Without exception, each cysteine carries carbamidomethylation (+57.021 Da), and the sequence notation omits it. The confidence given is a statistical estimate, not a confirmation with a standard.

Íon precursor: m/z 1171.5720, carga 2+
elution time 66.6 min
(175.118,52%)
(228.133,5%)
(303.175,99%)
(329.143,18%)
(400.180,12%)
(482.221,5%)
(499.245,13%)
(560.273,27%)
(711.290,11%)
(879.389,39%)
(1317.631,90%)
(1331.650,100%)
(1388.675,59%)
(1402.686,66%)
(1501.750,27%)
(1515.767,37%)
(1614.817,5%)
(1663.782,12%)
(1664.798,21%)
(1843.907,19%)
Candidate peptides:
  AVDNVNDVIAPEIIGFDAADQR 90%
PTMs: none
Elemental formula: C101H160N28O36
Explained intensity: 70%
Cleavages seen: 9 of 21
Residues whose order the peaks leave open: A1-N4, N6-V8, P11-I14, G15-D17, A18-D20
Peak annotations: {"y1": 175.118, "y2": 303.175, "y5": 560.273, "y8": 879.389, "y12": 1331.650, "y13": 1402.686, "y14": 1515.767, "y17": 1843.907, "b4": 400.180, "b5": 499.245, "b5-NH3": 482.221, "b7-NH3": 711.290, "internal VDN": 329.143}

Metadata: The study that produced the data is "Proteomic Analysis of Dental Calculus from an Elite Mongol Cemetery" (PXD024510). Conditions of this sample: organism: Homo sapiens; material: dental calculus (archaeological); extract: SP3 protein extraction, trypsin digest. Proteins were subjected to digestion with trypsin. Which instrument? Q Exactive.